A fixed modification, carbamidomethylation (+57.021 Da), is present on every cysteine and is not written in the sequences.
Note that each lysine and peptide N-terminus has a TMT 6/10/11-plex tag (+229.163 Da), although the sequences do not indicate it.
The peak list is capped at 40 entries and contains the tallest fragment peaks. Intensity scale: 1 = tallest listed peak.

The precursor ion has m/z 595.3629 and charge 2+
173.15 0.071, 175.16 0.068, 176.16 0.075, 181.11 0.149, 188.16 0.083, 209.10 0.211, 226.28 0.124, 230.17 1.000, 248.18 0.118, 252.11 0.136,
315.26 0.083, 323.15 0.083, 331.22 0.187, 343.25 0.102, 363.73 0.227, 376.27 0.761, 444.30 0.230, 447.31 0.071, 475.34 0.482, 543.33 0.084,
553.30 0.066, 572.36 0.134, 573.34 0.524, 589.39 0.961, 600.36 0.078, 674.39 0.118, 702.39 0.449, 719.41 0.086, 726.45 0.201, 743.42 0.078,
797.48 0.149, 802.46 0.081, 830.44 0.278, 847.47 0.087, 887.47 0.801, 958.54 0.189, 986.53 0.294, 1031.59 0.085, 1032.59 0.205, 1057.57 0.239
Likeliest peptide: IAEAEAK [85%]
Molecular formula: C47[13C]8H94N10[15N]2O16; Precursor mass error: -0.6 ppm; Cleavages seen: 4 of 6; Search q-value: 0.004; Species: Homo sapiens; Order taken from the database: A2-E3, A4-E5
Peak identities: 230.17 (cleaved tag), 315.26 (a1+), 343.25 (b1+), 376.27 (y1+), 447.31 (y2+), 543.33 (b3+), 743.42 (b5+), 830.44 (y6-NH3+), 847.47 (y6+)

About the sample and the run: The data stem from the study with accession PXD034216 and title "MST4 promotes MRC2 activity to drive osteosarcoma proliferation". Biological source: Homo sapiens. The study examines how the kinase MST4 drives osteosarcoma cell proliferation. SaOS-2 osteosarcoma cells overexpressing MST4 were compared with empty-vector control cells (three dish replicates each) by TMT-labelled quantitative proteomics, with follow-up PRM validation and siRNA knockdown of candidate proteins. Conditions of this sample: strain: SaOS-2; material: osteosarcoma cells; tmt mix: MST4 overexpression and empty vector control, three replicates each. The protease used was trypsin. Fragmentation by HCD; spectra measured on Orbitrap Fusion.